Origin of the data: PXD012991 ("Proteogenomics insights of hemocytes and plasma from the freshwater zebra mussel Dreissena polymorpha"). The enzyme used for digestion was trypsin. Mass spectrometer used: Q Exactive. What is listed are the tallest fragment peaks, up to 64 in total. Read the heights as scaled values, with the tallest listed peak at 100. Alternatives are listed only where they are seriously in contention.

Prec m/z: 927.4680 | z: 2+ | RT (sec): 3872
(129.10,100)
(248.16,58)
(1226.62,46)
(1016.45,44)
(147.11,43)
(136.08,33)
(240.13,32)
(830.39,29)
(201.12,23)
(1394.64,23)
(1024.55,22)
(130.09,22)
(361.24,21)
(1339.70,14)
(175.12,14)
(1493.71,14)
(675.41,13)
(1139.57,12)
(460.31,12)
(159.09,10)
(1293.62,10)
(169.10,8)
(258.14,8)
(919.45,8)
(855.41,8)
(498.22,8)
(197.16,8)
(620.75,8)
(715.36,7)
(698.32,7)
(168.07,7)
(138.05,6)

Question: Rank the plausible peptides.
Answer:
  KEEQLSDWYSQVITK [0.99]

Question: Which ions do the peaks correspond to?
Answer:
129.10,y1-H2O
130.09,y1-NH3
136.08,imm. Y
147.11,y1
159.09,imm. W
201.12,internal LS
240.13,b2-H2O
248.16,y2
258.14,b2
361.24,y3
460.31,y4
498.22,b4-NH3
675.41,y6
698.32,b6-NH3
715.36,b6
830.39,b7
1016.45,b8
1024.55,y8
1139.57,y9
1226.62,y10
1339.70,y11
1394.64,b11
1493.71,b12